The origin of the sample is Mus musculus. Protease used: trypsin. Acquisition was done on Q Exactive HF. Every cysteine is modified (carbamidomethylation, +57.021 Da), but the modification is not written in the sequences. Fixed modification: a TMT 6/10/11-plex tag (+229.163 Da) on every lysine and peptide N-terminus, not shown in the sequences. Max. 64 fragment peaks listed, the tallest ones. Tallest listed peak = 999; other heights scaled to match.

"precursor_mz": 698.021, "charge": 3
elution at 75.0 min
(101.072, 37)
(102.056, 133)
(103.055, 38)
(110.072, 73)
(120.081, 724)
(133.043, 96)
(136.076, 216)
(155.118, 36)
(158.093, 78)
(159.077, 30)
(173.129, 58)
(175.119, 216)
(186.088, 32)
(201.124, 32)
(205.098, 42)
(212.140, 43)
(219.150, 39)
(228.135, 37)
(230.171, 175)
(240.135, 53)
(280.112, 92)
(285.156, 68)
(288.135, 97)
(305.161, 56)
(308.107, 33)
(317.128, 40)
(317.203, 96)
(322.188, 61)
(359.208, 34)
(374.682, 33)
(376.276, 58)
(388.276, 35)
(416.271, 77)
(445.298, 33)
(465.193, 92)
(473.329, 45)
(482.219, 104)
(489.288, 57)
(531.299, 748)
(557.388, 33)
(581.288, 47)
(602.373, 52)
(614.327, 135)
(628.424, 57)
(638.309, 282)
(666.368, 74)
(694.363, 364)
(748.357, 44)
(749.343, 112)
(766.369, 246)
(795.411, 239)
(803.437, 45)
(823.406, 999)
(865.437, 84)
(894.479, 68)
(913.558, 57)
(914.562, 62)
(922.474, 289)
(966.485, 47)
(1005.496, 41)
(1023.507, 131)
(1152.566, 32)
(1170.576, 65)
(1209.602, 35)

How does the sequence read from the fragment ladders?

The uncharged mass of the precursor at m/z 698.021 (3+) is 2091.041 Da.

y series, read from the C-terminus, starting from water plus a proton (19.018):
y1 175.119: +156.101 = R
y2 322.188: +147.069 = F
y3 482.219: +160.031 = C(+57.02)
y4 581.288: +99.069 = V
y5 638.309: +57.021 = G
y6 766.369: +128.060 = Q
y7 865.437: +99.068 = V
y8 966.485: +101.048 = T
y9 1023.507: +57.022 = G
y10 1170.576: +147.069 = F
Mass difference, last y ion to MH+: 921.47 = an unread stretch

Beginning at a proton (1.007), read the b ions from the N-terminus:
b1 317.203: +316.196 = S with the terminal +229.16
b2 416.271: +99.068 = V
b3 531.299: +115.028 = D
b4 694.363: +163.064 = Y
b5 823.406: +129.043 = E
b6 922.474: +99.068 = V

The match is the peptide SVDYEVFGTVQGVCFR. Its calculated mass is 2091.030 Da.

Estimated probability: 0.99
Fragment ions:
mz,ion
101.072,Imm-Q
102.056,Imm-E
120.081,Imm-F
133.043,Imm-C(cam)
136.076,Imm-Y
158.093,y(1)-17
159.077,int(GT)
173.129,int(TV-28)
175.119,y(1)
186.088,int(QG)
201.124,int(TV)
205.098,int(FG)
228.135,int(VQ)
230.171,tag ion
280.112,int(CF-28)
285.156,int(VQG)
305.161,y(2)-17
308.107,int(CF)
317.128,int(GVC)
317.203,b(1)
322.188,y(2)
388.276,a(2)
416.271,b(2)
465.193,y(3)-17
482.219,y(3)
531.299,b(3)
581.288,y(4)
638.309,y(5)
666.368,a(4)
694.363,b(4)
749.343,y(6)-17
766.369,y(6)
795.411,a(5)
823.406,b(5)
865.437,y(7)
894.479,a(6)
922.474,b(6)
966.485,y(8)
1005.496,y(9)-18
1023.507,y(9)
1152.566,y(10)-18
1170.576,y(10)
1209.602,b(9)-18
Likely also present: LITAIGDVVNHDPAVGDR (3+, m/z 697.72): b(3) 557.388, y(6) 614.327, b(4) 628.424, b(7) 913.558